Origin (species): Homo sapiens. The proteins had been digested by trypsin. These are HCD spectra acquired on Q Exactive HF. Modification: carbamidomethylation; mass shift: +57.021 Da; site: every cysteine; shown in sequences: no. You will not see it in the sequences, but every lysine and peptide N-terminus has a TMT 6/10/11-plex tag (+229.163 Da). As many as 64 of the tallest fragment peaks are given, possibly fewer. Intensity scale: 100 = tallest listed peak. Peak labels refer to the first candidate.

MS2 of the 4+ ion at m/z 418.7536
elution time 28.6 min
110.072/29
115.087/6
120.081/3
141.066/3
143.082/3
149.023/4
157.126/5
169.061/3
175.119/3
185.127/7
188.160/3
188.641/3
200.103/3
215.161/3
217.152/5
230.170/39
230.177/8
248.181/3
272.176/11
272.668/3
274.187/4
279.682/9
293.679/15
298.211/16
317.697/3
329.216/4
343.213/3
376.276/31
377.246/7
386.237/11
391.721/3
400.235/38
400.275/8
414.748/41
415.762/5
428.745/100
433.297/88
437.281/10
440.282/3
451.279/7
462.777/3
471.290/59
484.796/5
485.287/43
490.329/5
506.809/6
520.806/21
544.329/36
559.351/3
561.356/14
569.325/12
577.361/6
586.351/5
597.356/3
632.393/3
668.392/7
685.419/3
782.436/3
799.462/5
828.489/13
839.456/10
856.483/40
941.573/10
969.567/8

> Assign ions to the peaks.
376.276 -> y1; 188.641 -> y1++; 433.297 -> y2; 217.152 -> y2++; 561.356 -> y3; 632.393 -> y4; 586.351 -> b3; 293.679 -> b3++; 685.419 -> b4; 343.213 -> b4++; 799.462 -> b5; 400.235 -> b5++; 856.483 -> b6; 428.745 -> b6++; 969.567 -> b7; 485.287 -> b7++; 520.806 -> b8++; 544.329 -> y3-NH3; 272.668 -> y3-NH3++; 440.282 -> b2-NH3; 569.325 -> b3-NH3; 668.392 -> b4-NH3; 782.436 -> b5-NH3; 391.721 -> b5-NH3++; 839.456 -> b6-NH3; 828.489 -> a6; 941.573 -> a7; 115.087 -> AA-CO internal; 143.082 -> AA internal; 185.127 -> LA internal; 200.103 -> AQ internal; 230.170 -> whole tag

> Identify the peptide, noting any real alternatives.
RAEVNGLAAQGK
Probability correct: 99%

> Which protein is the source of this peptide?
Fructose-bisphosphate aldolase C (ALDOC, P09972), residues 331 to 342.